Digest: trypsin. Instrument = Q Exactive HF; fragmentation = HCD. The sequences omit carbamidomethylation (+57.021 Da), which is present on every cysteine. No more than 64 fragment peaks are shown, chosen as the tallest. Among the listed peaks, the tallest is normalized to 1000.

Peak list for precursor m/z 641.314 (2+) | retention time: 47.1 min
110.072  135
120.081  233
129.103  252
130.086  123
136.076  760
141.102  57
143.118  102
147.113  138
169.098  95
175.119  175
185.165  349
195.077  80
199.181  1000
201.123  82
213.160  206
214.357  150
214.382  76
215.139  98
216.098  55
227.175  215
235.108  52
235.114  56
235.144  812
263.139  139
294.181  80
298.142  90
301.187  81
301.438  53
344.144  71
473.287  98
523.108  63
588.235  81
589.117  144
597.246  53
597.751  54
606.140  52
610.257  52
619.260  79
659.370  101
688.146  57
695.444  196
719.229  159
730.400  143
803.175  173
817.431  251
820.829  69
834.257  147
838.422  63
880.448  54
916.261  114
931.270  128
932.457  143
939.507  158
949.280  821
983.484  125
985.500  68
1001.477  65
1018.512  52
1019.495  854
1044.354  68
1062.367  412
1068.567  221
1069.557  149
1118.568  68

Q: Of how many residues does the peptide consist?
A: It contains 11 residues.

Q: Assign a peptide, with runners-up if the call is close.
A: YVSN[+0.9840]SAWANIR (very strong, 99%)

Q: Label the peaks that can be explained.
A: 175.119 [y1], 473.287 [y4], 659.370 [y5], 730.400 [y6], 817.431 [y7], 932.457 [y8], 1019.495 [y9], 1118.568 [y10], 263.139 [b2], 1001.477 [y9-18], 235.144 [a2], 136.076 [imm Y]

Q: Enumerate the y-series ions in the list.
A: y1, y4, y5, y6, y7, y8, y9 and y10.

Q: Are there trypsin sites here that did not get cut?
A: No, none.